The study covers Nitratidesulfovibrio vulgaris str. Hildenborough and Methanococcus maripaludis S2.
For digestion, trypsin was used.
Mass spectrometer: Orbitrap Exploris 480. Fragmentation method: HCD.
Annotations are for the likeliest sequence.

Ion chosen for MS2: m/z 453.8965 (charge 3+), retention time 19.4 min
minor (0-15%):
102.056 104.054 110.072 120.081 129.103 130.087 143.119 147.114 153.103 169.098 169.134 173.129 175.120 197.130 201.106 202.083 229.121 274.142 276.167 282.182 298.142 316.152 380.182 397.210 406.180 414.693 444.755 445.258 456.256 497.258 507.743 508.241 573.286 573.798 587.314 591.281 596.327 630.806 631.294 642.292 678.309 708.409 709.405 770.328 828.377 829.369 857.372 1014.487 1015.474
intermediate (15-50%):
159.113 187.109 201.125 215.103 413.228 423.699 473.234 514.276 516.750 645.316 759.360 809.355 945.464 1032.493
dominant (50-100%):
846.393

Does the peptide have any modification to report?
Modifications to report: none.

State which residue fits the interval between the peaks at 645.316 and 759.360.
That is a gap of 114.044, so it matches asparagine (N) (residue mass 114.043).

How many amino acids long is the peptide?
Length: 12 residues.

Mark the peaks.
104.054: M immonium, 110.072: H immonium, 173.129: IS-CO internal, 175.120: y1, 187.109: a2, 201.125: IS internal, 202.083: SN internal, 215.103: b2, 229.121: DI internal, 274.142: SVS internal, 276.167: y2, 298.142: DIS-H2O internal, 316.152: DIS internal, 380.182: y6++, 397.210: b4-H2O, 413.228: y3, 414.693: y7-H2O++, 423.699: y7++, 473.234: y8++, 507.743: y9-H2O++, 508.241: y9-NH3++, 514.276: y4, 516.750: y9++, 630.806: y11++, 645.316: y5, 759.360: y6, 945.464: y8, 1014.487: y9-H2O, 1015.474: y9-NH3, 1032.493: y9

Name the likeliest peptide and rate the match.
VDISVSNMTHTR
ID confidence: 99%
Alternative assignments: none close

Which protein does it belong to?
Amino acid ABC transporter, amino acid-binding protein (DVU_0752, Q72E27, Nitratidesulfovibrio vulgaris), residues 94 to 105.

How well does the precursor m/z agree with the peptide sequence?
By calculation the m/z is 453.8944, which means an error of +4.7 ppm.

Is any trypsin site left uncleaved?
Zero missed sites.